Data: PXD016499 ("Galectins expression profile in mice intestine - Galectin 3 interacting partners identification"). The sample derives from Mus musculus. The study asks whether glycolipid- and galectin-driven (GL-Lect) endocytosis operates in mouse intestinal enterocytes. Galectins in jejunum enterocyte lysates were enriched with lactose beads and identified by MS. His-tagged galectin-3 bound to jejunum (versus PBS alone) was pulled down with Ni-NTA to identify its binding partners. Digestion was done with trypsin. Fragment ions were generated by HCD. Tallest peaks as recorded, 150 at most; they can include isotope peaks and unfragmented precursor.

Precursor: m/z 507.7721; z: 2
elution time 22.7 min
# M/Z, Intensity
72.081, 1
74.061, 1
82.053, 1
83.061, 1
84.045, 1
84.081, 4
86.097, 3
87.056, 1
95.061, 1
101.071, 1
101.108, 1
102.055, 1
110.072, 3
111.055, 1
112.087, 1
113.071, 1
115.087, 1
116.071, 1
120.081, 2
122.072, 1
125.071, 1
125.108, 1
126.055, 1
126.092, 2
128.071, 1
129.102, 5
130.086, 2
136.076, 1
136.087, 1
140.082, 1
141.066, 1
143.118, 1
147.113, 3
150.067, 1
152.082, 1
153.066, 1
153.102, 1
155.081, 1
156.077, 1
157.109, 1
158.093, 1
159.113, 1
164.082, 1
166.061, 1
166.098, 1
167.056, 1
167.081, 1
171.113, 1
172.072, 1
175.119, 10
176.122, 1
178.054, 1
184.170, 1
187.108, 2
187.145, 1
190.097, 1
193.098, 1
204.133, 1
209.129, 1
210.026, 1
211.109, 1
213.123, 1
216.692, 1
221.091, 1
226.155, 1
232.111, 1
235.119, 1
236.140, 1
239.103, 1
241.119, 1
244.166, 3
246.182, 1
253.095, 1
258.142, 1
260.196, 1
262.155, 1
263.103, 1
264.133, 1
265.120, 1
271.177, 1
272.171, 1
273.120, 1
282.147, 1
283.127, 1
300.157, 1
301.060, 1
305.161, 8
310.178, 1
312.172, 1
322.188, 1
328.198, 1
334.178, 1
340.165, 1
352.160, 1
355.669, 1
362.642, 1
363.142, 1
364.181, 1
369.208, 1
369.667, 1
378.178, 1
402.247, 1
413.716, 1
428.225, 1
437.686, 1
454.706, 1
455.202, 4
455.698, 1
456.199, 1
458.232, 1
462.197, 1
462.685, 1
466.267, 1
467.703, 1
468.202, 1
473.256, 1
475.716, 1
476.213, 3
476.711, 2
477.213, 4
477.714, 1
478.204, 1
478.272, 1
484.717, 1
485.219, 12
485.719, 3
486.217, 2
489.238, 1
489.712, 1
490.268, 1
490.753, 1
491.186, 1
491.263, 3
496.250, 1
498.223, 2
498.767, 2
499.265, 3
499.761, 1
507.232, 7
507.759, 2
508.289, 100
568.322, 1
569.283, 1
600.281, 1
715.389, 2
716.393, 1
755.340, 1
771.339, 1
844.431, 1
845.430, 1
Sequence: [+42.0106]-KEFGGGHIK (50%)
Precursor neutral mass: 1013.530 Da
Labelled peaks: E-H2O immonium = 84.045, K-NH3 immonium = 84.081, L/I immonium = 86.097, K immonium = 101.108, E immonium = 102.055, H immonium = 110.072, F immonium = 120.081, y1-H2O = 129.102, y1-NH3 = 130.086, a1 = 143.118, y1 = 147.113, b1 = 171.113, internal-GGG = 172.072, y2 = 260.196, b2-H2O = 282.147, b2-NH3 = 283.127, b2 = 300.157, b7-NH3^2+ = 369.667, b7^2+ = 378.178, y8-H2O^2+ = 413.716, precursor-H2O^2+ = 498.767, precursor-NH3^2+ = 499.265, y6 = 568.322, b6-H2O = 600.281, y7 = 715.389, y7 13C = 716.393, b7 = 755.340, y8 = 844.431, y8 13C = 845.430